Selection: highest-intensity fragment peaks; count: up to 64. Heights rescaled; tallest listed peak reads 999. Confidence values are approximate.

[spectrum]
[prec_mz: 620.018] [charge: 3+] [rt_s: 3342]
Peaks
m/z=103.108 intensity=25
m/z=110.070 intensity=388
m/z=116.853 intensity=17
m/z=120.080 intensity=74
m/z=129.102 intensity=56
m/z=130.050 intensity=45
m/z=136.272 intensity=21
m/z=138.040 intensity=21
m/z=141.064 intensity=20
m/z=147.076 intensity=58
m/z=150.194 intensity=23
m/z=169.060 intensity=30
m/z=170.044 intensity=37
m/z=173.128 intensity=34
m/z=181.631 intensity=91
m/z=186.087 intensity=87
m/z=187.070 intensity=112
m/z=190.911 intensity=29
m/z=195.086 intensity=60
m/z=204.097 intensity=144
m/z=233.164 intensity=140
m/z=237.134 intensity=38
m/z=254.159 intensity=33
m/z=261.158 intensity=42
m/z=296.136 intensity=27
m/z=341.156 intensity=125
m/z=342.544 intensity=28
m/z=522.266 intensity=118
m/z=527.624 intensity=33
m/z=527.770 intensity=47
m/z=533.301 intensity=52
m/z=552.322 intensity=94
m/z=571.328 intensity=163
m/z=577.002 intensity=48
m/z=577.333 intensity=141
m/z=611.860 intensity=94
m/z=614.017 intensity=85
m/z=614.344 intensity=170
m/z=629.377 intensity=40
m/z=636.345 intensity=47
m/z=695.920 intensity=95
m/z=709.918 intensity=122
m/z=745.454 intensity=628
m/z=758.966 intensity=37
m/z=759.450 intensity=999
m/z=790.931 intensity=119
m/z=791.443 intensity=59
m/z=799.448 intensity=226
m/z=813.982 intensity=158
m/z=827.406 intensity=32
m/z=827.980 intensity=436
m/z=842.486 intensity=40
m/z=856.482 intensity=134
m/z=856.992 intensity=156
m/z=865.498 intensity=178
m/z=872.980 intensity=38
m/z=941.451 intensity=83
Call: IFPRPTSGPLRPVVHGQ (99%)
Theoretical neutral mass: 1857.0373 Da
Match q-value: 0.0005
Precursor neutral mass: 1857.032 Da
Specificity: one end was not made by the enzyme
Order taken from the database: P3-S7, G8-R11, P12-V13
Identified fragments: 147.076 is y1, 204.097 is y2, 341.156 is y3, 636.345 is y6, 533.301 is y15(3+), 872.980 is y16(2+), 261.158 is b2, 799.448 is b7, 611.860 is b11(2+), 709.918 is b13(2+), 759.450 is b14(2+), 827.980 is b15(2+), 130.050 is y1-NH3, 186.087 is y2-H2O, 187.070 is y2-NH3, 522.266 is y5-NH3, 790.931 is y15-NH3(2+), 233.164 is a2, 614.017 is prec-H2O(3+), 614.344 is prec-NH3(3+), 195.086 is internal HG, 237.134 is internal VH, 254.159 is internal PR, 110.070 is imm. H, 120.080 is imm. F

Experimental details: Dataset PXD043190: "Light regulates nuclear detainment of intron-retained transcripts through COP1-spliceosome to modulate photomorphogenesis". The sample originates from Arabidopsis thaliana. Recorded for this sample: genotype: DCS1 overexpression (YFP tag); treatment: immunoprecipitation bait DCS1 (YFP tag). The peptides result from digestion with trypsin. Instrument: Orbitrap Fusion; fragmentation: HCD.